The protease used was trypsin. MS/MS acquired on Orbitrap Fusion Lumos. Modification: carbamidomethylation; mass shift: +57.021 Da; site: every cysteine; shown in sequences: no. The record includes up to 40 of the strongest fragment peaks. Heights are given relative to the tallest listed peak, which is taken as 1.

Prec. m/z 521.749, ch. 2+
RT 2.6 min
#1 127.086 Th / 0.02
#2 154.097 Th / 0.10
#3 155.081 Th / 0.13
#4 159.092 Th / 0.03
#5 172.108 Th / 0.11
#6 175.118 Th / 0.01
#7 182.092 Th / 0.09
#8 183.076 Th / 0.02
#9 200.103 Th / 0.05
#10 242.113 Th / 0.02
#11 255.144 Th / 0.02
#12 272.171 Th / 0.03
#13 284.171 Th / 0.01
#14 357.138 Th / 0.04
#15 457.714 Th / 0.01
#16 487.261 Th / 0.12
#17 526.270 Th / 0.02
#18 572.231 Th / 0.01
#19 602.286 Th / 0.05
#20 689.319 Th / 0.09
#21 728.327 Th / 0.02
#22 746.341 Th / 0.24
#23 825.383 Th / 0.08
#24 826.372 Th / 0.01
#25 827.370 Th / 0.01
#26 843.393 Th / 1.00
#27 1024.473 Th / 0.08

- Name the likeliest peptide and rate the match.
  {"QAPGSDSQPR": 0.99}

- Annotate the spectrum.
  127.086 internal PG-CO, 155.081 internal PG, 172.108 a2, 175.118 y1, 182.092 b2-H2O, 183.076 b2-NH3, 200.103 b2, 242.113 internal PGS, 255.144 y2-NH3, 272.171 y2, 357.138 internal PGSD, 457.714 y9(2+), 487.261 y4, 572.231 internal PGSDSQ, 602.286 y5, 689.319 y6, 728.327 y7-H2O, 746.341 y7, 825.383 y8-H2O, 826.372 y8-NH3, 843.393 y8